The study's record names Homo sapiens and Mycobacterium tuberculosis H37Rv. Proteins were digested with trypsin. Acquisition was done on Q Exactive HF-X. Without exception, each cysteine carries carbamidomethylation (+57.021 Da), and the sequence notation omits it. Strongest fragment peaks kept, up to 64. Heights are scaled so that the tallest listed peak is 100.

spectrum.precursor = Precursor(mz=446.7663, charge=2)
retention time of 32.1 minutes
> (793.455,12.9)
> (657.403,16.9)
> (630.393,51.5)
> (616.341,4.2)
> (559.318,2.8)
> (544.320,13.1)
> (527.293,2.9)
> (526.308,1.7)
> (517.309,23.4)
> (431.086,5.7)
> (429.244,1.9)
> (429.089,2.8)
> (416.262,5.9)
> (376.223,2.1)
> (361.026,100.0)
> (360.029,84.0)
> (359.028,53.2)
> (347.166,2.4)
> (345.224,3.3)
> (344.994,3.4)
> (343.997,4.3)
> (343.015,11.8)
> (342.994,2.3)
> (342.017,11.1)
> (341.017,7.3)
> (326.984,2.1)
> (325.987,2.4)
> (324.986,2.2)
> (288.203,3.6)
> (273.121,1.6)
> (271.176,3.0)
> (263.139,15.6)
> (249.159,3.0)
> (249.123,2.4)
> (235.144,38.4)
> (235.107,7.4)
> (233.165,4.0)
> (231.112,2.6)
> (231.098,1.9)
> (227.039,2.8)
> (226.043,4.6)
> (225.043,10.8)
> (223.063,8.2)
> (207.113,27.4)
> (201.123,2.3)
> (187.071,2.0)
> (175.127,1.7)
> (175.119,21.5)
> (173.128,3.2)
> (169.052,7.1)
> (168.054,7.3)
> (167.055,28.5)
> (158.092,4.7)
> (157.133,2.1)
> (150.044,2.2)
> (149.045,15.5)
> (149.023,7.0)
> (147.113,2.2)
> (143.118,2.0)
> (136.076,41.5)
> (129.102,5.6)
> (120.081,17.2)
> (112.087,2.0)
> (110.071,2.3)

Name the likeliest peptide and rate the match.
VYLATGLR, secure, 98%

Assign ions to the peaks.
112.09,immonium R-NH3
136.08,immonium Y
158.09,y1-NH3
175.12,y1
235.14,a2
263.14,b2
271.18,y2-NH3
288.20,y2
345.22,y3
376.22,b3
517.31,y5
630.39,y6
793.46,y7

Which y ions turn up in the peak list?
y1, y2, y3, y5, y6 and y7.